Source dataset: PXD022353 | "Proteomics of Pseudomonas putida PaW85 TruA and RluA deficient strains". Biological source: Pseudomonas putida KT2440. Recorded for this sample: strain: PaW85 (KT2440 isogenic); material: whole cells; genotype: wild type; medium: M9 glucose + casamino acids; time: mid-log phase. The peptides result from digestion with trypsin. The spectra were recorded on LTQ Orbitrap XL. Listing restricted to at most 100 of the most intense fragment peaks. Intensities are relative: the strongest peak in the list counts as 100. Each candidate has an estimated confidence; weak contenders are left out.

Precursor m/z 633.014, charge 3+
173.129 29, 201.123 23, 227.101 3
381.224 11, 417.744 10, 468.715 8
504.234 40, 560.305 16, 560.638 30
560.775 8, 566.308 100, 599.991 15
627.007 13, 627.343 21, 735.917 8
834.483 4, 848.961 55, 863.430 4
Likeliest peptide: VTPEKQKDHPDLKPHK (90%)
Modifications: none; Elemental formula: C84H137N25O25; Calculated mass: 1896.0217 Da; Explained intensity: 73%; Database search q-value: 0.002; Protein: Uncharacterized protein (PP_0023, Q88RV6); Organism: Pseudomonas putida; Residues the ladder does not order: P3-E4, K5-H9, P10-K13, P14-K16
Marked peaks: a2 173.129, b2 201.123, internal PE 227.101, y3 381.224, y7^2+ 417.744, y14^3+ 566.308, y15^3+ 599.991, prec-18^3+ 627.007, prec-17^3+ 627.343, y12^2+ 735.917, y7 834.483, y14^2+ 848.961